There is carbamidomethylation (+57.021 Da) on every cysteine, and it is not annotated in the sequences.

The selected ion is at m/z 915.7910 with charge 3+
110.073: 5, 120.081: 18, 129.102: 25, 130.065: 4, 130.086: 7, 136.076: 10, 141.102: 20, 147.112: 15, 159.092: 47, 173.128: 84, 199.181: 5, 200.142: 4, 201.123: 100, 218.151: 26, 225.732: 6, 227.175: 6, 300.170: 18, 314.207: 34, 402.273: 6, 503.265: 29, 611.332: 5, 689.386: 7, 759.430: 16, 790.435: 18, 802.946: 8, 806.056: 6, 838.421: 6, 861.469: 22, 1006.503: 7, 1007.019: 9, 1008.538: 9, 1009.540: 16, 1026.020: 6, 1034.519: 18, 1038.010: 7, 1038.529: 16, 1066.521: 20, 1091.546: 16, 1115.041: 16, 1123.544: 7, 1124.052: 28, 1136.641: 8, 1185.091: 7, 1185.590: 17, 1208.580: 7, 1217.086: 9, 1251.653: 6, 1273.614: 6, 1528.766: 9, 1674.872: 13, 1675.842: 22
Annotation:
y_1 +K: 147.112
y_2 +A: 218.151
y_4 +AI: 402.273
y_7 +GTE: 689.386
y_8 +T: 790.435
y_9 +A: 861.469
y_10 +F: 1008.538
y_11 +K: 1136.641
y_12 +D: 1251.653
y_19(2+): 1038.010
y_20(2+) +G: 1066.521
y_21(2+) +N: 1123.544
b_2 +TV: 201.123
b_3 +I: 314.207
y_1-18: 129.102
y_1-17: 130.086
y_2-18: 200.142
y_20-64(2+): 1034.519
y_21-64(2+): 1091.546
y_21-17(2+): 1115.041
a_2: 173.128
internal IW: 300.170
immonium F: 120.081
immonium W: 159.092
Rank 1: TVIWNGPM[Oxidation]GVFEFDKFATGTEAIAK
Certainty: confident
Calculated mass: 2744.3520 Da | Precursor mass error: -0.3 ppm | Intensity explained: 64% | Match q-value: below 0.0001 | Taxon: Solanum lycopersicum | Observed mass: 2744.351 Da

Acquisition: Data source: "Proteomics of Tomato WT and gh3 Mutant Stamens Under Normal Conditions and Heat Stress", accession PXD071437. organism=Solanum lycopersicum. Sample details: strain: Micro-Tom; material: stamens from 10 mm floral buds. Peptides were generated by digestion with trypsin. MS instrument: Q Exactive.